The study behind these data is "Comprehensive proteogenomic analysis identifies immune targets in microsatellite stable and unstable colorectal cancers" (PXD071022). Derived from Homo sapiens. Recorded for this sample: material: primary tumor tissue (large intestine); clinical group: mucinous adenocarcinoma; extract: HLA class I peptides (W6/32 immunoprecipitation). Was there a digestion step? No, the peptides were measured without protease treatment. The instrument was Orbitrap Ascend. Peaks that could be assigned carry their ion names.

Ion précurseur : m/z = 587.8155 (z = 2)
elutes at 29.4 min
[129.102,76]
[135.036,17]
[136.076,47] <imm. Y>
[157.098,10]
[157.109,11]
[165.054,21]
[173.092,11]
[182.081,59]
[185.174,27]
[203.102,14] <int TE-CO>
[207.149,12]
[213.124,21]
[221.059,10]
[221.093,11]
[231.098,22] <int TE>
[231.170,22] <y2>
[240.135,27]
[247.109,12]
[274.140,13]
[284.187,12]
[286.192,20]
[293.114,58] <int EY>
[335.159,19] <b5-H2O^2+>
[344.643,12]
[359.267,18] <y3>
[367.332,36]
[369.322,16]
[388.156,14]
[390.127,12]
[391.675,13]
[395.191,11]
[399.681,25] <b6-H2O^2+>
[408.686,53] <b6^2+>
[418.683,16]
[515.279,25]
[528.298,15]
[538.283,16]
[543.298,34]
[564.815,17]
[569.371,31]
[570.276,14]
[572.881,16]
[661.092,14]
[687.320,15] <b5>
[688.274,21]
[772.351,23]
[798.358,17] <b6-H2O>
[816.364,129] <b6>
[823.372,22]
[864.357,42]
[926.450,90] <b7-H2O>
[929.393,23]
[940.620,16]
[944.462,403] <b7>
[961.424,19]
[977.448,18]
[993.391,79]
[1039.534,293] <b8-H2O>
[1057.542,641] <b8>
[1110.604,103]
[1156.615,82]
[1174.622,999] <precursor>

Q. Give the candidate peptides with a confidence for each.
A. {"REYHTEKLV": "probable, 95%"}

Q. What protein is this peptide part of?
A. Fibrinogen alpha chain (FGA, P02671), residues 426 to 434.